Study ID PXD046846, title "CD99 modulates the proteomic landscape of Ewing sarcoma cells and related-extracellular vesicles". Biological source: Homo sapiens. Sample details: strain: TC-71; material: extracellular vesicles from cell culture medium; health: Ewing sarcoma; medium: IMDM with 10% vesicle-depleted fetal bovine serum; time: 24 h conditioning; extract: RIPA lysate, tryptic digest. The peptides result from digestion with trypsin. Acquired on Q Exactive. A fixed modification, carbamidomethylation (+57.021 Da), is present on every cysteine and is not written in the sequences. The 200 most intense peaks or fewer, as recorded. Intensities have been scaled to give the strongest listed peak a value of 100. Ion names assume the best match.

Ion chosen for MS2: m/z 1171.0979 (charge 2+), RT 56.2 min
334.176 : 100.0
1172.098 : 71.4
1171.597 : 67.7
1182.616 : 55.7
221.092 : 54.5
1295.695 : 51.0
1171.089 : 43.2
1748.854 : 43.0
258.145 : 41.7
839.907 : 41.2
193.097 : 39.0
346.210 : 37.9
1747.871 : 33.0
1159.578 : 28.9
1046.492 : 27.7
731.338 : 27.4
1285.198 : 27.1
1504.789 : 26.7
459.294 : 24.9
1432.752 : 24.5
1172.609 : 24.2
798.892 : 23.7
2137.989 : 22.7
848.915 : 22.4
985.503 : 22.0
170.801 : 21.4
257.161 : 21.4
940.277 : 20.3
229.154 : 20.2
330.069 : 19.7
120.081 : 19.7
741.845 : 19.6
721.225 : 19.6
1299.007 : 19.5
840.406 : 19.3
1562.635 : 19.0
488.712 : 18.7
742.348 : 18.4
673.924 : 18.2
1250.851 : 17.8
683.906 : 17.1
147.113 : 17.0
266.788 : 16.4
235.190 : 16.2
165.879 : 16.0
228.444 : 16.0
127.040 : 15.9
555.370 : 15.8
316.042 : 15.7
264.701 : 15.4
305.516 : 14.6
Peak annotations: 120.081 = imm F; 147.113 = y(1); 193.097 = a(2); 221.092 = b(2); 257.161 = y(2)-H2O; 258.145 = y(2)-NH3; 334.176 = b(3); 346.210 = y(3); 459.294 = y(4); 741.845 = b(13)(2+); 742.348 = b(13)(2+) isotope; 839.907 = b(15)-H2O(2+); 840.406 = b(15)-H2O(2+) isotope; 848.915 = b(15)(2+); 1046.492 = b(9); 1159.578 = b(10); 1171.089 = precursor(2+); 1171.597 = precursor(2+) isotope; 1172.098 = precursor(2+) 2nd isotope; 1172.609 = precursor(2+) 3rd isotope; 1182.616 = y(10); 1295.695 = y(11); 1432.752 = y(12); 1747.871 = y(15)
Candidate peptides:
- GYIFIDEAHITEALTWLAQK, carrying a sodium ion in place of a proton (+21.982 Da) at an undetermined site [0.90]
Source protein: Alpha-2-macroglobulin (A2M, Q7SIH1)
Position in protein: 1091-1110
Species: Bos taurus
Observed mass: 2340.181 Da